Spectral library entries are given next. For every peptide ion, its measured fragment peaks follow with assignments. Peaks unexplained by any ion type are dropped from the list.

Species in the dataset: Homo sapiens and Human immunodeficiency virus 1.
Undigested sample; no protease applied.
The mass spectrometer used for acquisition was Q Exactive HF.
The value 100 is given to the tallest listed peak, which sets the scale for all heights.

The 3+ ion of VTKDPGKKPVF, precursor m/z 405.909
84.08	22	imm K-NH3
120.08	21	imm F
155.08	4	PG internal
166.09	23	y1
169.13	4	PV-CO internal
173.13	10	a2
186.12	5	GK internal
197.13	5	PV internal
201.12	5	b2
212.14	2	TK-H2O internal
230.15	9	TK internal
244.13	8	KD internal
283.18	7	PGK internal
327.17	4	TKD-H2O internal
329.22	4	b3
345.18	15	TKD internal
362.21	5	y3
411.27	9	PGKK internal
426.23	9	b4-H2O
444.25	42	b4
490.30	3	y4
607.39	38	PGKKPV internal
618.40	3	y5
675.42	11	y6
772.47	100	y7
887.50	4	y8
951.56	3	b9
1015.59	4	y9
1116.64	16	y10
ID confidence: 99%